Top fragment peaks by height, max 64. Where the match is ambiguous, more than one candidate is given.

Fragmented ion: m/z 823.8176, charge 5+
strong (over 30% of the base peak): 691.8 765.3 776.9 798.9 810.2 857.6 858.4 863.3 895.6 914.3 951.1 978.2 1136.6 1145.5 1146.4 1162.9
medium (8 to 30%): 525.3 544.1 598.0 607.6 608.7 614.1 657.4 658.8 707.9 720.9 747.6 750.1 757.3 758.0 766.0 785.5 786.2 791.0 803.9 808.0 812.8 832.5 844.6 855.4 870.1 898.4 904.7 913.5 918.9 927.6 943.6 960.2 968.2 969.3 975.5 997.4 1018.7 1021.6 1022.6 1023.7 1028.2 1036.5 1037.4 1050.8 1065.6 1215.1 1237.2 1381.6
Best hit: LEEVSPDVVSQVLHYLYTSEIALDEASVQDLFAAAHR
P(correct): 90%
Modifications: none
Theoretical neutral mass: 4114.0535 Da
Error: -0.5 ppm
Backbone bonds with an ion: 5 of 36
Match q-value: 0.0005
Neutral mass: 4114.052 Da
Order not shown by the fragments: L1-E20, L23-D30, L31-F32, A33-R37
Fragment annotation:
m/z 525.3: y5
m/z 785.5: y7
m/z 857.6: y16++
m/z 914.3: y17++
m/z 1145.5: b20++
m/z 1237.2: b22++
m/z 978.2: y26+++ or y18++
m/z 1037.4: b10-H2O or b18++

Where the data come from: enzyme=trypsin. The experiment used CID for fragmentation. Low-resolution MS/MS; allow 0.5 m/z on fragment masses.